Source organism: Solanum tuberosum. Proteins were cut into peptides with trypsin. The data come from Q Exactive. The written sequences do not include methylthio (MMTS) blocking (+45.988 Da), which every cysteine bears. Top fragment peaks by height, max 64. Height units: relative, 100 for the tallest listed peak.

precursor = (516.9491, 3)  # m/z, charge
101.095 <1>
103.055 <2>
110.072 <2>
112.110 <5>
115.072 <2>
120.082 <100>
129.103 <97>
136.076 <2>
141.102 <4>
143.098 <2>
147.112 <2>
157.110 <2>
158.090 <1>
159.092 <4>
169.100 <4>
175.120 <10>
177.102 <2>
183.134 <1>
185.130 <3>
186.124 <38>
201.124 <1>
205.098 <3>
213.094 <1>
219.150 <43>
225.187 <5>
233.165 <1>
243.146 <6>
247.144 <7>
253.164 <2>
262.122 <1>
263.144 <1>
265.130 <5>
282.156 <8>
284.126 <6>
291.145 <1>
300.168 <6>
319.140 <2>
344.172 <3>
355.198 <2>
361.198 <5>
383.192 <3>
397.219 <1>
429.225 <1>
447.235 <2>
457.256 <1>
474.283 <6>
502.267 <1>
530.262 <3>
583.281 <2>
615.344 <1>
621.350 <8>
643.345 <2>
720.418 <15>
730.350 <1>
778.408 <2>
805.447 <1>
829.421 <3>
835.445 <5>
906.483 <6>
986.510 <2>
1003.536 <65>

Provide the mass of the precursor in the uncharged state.
1547.825 Da, the result of (m/z minus 1.00728) times 3.

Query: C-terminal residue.
That is arginine (R).

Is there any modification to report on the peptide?
Nope.

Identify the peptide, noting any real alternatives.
{"VFGGGKPADVFLWR": "almost certain"}

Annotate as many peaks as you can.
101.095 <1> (?)
103.055 <2> (?)
110.072 <2> (?)
112.110 <5> (?)
115.072 <2> (?)
120.082 <100> (imm. F)
129.103 <97> (?)
136.076 <2> (?)
141.102 <4> (?)
143.098 <2> (?)
147.112 <2> (?)
157.110 <2> (?)
158.090 <1> (y1-NH3)
159.092 <4> (imm. W)
169.100 <4> (?)
175.120 <10> (y1)
177.102 <2> (int. FG-CO)
183.134 <1> (?)
185.130 <3> (?)
186.124 <38> (int. GK)
201.124 <1> (?)
205.098 <3> (int. FG)
213.094 <1> (?)
219.150 <43> (a2)
225.187 <5> (?)
233.165 <1> (?)
243.146 <6> (int. GGK)
247.144 <7> (b2)
253.164 <2> (?)
262.122 <1> (?)
263.144 <1> (?)
265.130 <5> (?)
282.156 <8> (?)
284.126 <6> (int. PAD)
291.145 <1> (?)
300.168 <6> (int. GGGK)
319.140 <2> (int. FGGG)
344.172 <3> (y2-NH3)
355.198 <2> (?)
361.198 <5> (y2)
383.192 <3> (int. PADV)
397.219 <1> (?)
429.225 <1> (?)
447.235 <2> (int. FLW)
457.256 <1> (y3-NH3)
474.283 <6> (y3)
502.267 <1> (y8 2+)
530.262 <3> (int. PADVF)
583.281 <2> (?)
615.344 <1> (?)
621.350 <8> (y4)
643.345 <2> (int. PADVFL)
720.418 <15> (y5)
730.350 <1> (?)
778.408 <2> (?)
805.447 <1> (?)
829.421 <3> (b9)
835.445 <5> (y6)
906.483 <6> (y7)
986.510 <2> (y8-NH3)
1003.536 <65> (y8)

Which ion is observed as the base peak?
m/z 120.082 = imm. F; the immonium ion of phenylalanine.